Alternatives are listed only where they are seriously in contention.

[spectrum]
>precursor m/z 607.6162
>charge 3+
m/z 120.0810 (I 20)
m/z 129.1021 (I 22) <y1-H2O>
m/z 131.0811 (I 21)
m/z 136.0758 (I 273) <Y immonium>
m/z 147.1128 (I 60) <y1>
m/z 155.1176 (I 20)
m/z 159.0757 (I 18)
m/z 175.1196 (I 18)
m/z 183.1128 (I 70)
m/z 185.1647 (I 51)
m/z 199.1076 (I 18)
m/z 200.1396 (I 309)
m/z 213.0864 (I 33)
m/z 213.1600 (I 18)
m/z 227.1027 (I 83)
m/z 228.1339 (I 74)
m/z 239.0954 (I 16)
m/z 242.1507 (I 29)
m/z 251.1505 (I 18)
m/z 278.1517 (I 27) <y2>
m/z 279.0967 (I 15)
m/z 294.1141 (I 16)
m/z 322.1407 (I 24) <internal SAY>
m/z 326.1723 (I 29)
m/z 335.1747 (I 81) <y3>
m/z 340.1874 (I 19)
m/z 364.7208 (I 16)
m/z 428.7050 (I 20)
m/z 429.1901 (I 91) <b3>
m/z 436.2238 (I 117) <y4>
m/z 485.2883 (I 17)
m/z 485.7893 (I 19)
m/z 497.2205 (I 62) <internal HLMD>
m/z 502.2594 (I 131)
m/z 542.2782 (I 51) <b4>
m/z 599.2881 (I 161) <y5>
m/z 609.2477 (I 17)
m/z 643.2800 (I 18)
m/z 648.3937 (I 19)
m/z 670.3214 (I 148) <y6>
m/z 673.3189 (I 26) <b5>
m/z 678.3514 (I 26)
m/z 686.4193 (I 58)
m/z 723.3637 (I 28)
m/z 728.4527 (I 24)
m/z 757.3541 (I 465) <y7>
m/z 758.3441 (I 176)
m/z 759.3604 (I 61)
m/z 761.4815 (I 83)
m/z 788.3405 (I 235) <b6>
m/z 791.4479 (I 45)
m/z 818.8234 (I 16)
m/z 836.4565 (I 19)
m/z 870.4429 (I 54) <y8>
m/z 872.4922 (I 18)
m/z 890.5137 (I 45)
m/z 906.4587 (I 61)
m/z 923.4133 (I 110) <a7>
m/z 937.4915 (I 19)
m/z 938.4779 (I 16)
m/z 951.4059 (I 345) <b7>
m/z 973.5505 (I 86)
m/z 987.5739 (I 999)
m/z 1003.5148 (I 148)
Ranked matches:
* YQHLMDYLSAYTGMK (99%)
PTMs: none
Error: -0.3 ppm
Backbone bonds with an ion: 12 of 14
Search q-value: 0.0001
Taxon: Trichoplusia ni
Measured neutral mass: 1819.827 Da
Residues whose order the peaks leave open: Y1-H3

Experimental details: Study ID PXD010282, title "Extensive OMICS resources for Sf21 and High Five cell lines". The study covers Spodoptera frugiperda and Trichoplusia ni. Experimental condition: strain: High Five; material: cells; extract: tryptic peptides, high pH reversed-phase prefractionated; method: MaxQuant Andromeda peak list, HCD FTMS. Peptides were produced with trypsin as the protease. Peaks come from MaxQuant's processed lists, in which most multiply charged fragments are given as 1+.